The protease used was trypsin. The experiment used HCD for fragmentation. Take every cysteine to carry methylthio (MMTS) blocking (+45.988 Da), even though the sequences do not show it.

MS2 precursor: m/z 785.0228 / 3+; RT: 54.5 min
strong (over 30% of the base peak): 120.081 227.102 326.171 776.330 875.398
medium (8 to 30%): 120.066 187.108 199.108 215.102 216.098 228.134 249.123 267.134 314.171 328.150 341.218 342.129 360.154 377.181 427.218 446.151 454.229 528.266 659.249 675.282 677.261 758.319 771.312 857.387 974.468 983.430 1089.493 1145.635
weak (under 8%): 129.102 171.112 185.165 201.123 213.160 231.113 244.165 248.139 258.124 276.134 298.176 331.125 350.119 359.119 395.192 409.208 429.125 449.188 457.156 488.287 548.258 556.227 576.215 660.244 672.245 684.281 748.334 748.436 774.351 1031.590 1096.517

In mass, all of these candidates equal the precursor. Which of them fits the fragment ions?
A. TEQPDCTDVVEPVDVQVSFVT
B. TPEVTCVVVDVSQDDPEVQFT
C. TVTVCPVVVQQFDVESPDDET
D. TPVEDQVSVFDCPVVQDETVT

B, TPEVTCVVVDVSQDDPEVQFT. Per candidate, the matched b and y ions number 1 for A, 12 for B, 3 for C and 4 for D.

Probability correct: 99%
Peaks accounted for: y1 120.066, imm(F) 120.081, a2 171.112, VS internal 187.108, b2 199.108, VT internal 201.123, VD internal 215.102, SQ internal 216.098, PE internal 227.102, VQ internal 228.134, QF-CO internal 248.139, y2-H2O 249.123, y2 267.134, QF internal 276.134, VVD internal 314.171, PEV internal 326.171, b3 328.150, SQD internal 331.125, DPE internal 342.129, VTC internal 350.119, QDD internal 359.119, y3-H2O 377.181, y3 395.192, b4-H2O 409.208, b4 427.218, SQDD internal 446.151, VTCV internal 449.188, PEVQ internal 454.229, DDPE internal 457.156, b5 528.266, PEVTC internal 576.215, b6-H2O 659.249, PEVTCV internal 675.282, b6 677.261, a7 748.334, b7-H2O 758.319, b7 776.330, b8-H2O 857.387, b8 875.398, b9 974.468, b10 1089.493